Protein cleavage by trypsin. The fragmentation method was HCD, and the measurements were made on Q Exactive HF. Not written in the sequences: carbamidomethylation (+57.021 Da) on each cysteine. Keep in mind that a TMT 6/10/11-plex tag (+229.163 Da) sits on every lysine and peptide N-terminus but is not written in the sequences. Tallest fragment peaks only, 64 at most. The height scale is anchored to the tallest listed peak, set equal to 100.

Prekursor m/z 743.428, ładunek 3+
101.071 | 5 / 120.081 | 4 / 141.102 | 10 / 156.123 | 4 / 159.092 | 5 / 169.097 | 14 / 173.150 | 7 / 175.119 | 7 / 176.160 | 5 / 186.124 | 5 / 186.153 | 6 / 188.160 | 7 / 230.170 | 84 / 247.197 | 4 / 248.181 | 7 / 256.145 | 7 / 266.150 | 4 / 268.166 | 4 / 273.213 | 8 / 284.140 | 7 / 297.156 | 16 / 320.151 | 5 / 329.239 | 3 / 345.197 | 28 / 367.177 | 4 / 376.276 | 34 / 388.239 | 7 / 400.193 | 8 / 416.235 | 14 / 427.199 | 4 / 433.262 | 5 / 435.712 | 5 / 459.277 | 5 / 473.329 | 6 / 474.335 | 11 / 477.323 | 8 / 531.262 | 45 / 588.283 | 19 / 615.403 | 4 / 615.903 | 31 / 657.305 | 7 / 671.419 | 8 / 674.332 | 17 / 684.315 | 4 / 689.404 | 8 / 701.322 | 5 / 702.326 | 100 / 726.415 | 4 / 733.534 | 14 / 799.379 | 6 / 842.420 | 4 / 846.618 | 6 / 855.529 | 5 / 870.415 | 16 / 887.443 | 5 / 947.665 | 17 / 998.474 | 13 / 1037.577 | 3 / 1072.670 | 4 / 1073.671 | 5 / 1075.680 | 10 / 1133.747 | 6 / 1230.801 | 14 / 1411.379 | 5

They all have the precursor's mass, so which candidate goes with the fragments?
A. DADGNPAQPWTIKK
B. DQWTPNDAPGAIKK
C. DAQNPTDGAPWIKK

Answer: A

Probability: 0.99
Peaks accounted for: 376.276 y1 +K, 733.534 y2 +K, 846.618 y3 +I, 947.665 y4 +T, 474.335 y4++, 1133.747 y5 +W, 1230.801 y6 +P, 615.903 y6++, 345.197 b1 +D, 416.235 b2 +A, 531.262 b3 +D, 588.283 b4 +G, 702.326 b5 +N, 799.379 b6 +P, 870.415 b7 +A, 998.474 b8 +Q, 671.419 y7-NH3++, 684.315 b5-H2O, 388.239 a2, 674.332 a5, 842.420 a7, 141.102 internal-PA-CO, 169.097 internal-PA, 256.145 internal-PW-CO, 284.140 internal-PW, 297.156 internal-PAQ, 855.529 internal-PWTIK, 101.071 imm(Q), 159.092 imm(W), 230.170 cleaved tag